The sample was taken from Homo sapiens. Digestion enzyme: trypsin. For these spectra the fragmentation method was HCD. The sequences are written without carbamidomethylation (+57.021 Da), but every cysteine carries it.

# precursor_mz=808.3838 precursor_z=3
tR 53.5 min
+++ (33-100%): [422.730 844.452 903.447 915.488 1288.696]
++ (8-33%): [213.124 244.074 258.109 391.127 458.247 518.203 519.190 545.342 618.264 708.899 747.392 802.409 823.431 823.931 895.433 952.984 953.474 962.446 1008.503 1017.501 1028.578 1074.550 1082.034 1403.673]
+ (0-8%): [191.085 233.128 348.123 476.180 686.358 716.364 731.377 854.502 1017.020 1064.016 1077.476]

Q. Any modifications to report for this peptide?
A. The answer is yes: carbamylation on the N-terminus.

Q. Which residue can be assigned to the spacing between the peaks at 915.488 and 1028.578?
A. Observed 113.090, residue mass 113.084, matched to leucine or isoleucine (L/I).

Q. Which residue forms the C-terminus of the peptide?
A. Lysine, written K.

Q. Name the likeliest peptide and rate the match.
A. [Carbamyl]-SMEQVCGGDKPYIAPSDLERK - near certain

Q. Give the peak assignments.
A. 244.07 = b2-H2O | 258.11 = int. EQ | 391.13 = b3 | 422.73 = y7²⁺ | 458.25 = y8²⁺ | 519.19 = b4 | 545.34 = y4 | 618.26 = b5 | 708.90 = y12²⁺ | 747.39 = y6 | 823.43 = y15²⁺ | 823.93 = y15²⁺ iso1 | 844.45 = y7 | 903.45 = y16²⁺ | 915.49 = y8 | 952.98 = y17²⁺ | 1008.50 = y18-NH3²⁺ | 1017.02 = y18²⁺ | 1028.58 = y9 | 1288.70 = y11

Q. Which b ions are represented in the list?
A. b3, b4 and b5.

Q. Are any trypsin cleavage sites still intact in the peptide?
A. 1, on the C-terminal side of R20.

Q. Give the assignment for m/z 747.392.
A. The ion observed at m/z 747.392 is y6. It represents the last 6 residues (SDLERK), charge 1+.